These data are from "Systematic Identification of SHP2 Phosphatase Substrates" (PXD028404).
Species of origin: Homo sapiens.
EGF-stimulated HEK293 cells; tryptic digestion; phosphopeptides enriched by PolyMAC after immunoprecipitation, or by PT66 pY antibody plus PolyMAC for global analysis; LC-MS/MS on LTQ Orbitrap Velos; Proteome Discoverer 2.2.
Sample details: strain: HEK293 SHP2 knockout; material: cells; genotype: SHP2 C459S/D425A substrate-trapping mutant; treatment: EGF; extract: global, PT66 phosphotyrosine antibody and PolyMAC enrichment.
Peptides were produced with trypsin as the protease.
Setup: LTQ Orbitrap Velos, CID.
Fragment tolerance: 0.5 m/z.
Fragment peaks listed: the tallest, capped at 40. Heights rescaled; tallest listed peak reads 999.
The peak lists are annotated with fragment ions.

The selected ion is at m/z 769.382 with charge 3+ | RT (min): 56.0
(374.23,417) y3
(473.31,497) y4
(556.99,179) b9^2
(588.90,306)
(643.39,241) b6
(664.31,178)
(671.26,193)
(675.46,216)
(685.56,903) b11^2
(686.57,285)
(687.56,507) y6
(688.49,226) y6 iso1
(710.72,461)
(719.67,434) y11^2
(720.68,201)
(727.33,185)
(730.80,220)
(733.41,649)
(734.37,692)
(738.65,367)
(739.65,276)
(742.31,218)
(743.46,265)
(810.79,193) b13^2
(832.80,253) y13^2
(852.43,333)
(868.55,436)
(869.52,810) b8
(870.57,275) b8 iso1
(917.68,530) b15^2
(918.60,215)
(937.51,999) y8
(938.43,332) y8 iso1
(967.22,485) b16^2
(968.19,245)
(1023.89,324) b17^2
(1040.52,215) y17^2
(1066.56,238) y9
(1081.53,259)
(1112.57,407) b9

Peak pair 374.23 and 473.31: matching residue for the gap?
The observed gap, 99.08, agrees with the residue mass of valine (V), 99.07.

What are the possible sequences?
LINSSQLLY[Phospho]QEYSDVVLNK (confidence 0.99)

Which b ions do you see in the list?
b6, b8, b9, b11, b13, b15, b16 and b17.

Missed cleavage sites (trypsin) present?
Missed sites: 0.